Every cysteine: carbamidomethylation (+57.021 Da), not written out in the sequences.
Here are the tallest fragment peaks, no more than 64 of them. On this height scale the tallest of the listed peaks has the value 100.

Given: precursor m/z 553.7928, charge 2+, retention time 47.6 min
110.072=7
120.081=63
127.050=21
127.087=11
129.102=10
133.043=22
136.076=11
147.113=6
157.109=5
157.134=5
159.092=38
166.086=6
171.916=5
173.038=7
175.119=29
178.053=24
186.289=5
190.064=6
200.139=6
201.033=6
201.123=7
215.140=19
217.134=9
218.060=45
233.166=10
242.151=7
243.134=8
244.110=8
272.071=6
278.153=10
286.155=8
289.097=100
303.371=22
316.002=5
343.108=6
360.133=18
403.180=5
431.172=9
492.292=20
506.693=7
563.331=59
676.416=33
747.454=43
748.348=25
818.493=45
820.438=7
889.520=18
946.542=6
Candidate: CGAAAIAGLFR (99%)
Modifications: only the fixed ones
Chemical formula: C48H79N15O13S
Calculated mass: 1105.5702 Da
Explained intensity: 61%
Backbone bonds with an ion: 8 of 10
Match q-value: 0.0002
Measured neutral mass: 1105.571 Da
Residues whose order the peaks leave open: G8-F10
Assignments:
110.072=7 = n/a
120.081=63 = imm. F
127.050=21 = n/a
127.087=11 = n/a
129.102=10 = n/a
133.043=22 = a1
136.076=11 = n/a
147.113=6 = n/a
157.109=5 = y1-H2O
157.134=5 = n/a
159.092=38 = n/a
166.086=6 = n/a
171.916=5 = n/a
173.038=7 = n/a
175.119=29 = y1
178.053=24 = n/a
186.289=5 = n/a
190.064=6 = a2
200.139=6 = n/a
201.033=6 = n/a
201.123=7 = n/a
215.140=19 = n/a
217.134=9 = n/a
218.060=45 = b2
233.166=10 = n/a
242.151=7 = int. IAG
243.134=8 = n/a
244.110=8 = n/a
272.071=6 = n/a
278.153=10 = n/a
286.155=8 = n/a
289.097=100 = b3
303.371=22 = n/a
316.002=5 = n/a
343.108=6 = n/a
360.133=18 = b4
403.180=5 = n/a
431.172=9 = b5
492.292=20 = y4
506.693=7 = n/a
563.331=59 = y5
676.416=33 = y6
747.454=43 = y7
748.348=25 = n/a
818.493=45 = y8
820.438=7 = n/a
889.520=18 = y9
946.542=6 = y10

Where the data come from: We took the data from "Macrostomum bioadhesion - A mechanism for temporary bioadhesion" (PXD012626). Organism: Macrostomum lignano. The sample: strain: DV1; material: tail tissue; extract: deglycosylated. Protein cleavage by trypsin. Which instrument and fragmentation? Q Exactive and HCD.